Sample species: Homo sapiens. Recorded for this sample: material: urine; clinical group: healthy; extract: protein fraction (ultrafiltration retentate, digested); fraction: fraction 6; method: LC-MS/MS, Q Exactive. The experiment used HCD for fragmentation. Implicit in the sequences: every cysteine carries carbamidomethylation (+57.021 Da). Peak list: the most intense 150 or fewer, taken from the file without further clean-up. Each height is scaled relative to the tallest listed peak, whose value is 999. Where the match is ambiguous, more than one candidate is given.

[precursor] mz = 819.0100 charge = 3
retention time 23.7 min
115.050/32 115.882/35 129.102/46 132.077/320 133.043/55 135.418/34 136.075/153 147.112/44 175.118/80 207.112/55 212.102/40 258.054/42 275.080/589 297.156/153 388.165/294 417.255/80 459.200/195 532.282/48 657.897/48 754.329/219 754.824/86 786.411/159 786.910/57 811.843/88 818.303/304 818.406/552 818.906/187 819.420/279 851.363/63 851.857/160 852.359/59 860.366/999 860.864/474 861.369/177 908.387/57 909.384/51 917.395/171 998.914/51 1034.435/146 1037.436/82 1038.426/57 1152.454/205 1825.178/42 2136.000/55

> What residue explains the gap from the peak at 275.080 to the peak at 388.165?
The spacing comes out at 113.085. That corresponds to leucine or isoleucine (L/I), residue mass 113.084.

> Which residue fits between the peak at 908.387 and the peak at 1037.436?
Peak-to-peak difference 129.049; matches glutamate (E), residue mass 129.043.

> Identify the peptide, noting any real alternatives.
NCIAYNPN[+0.9840]GNALDESCEDKNR (high)

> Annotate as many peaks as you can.
133.043: Imm-C(cam)
136.075: Imm-Y
175.118: y1
212.102: internal-NP
258.054: b2-NH3
275.080: b2
388.165: b3
417.255: y3
459.200: b4
532.282: y4
754.329: y13^2
754.824: y13^2+i
811.843: y14^2
851.363: y15-H2O^2
851.857: y15-NH3^2
852.359: y15-NH3^2+i
860.366: y15^2
860.864: y15^2+i
861.369: y15^2+2i
908.387: y7
909.384: y7+i
917.395: y16^2
998.914: y17^2
1034.435: y18^2
1037.436: y8
1152.454: y9

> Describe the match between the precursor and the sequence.
Error in ppm: -3.8 (calculated m/z 819.0131).

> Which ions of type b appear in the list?
b2, b3 and b4.

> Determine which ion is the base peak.
What appears at m/z 860.366 is y15^2, namely the last 15 residues (PNGNALDESCEDKNR), charge 2+.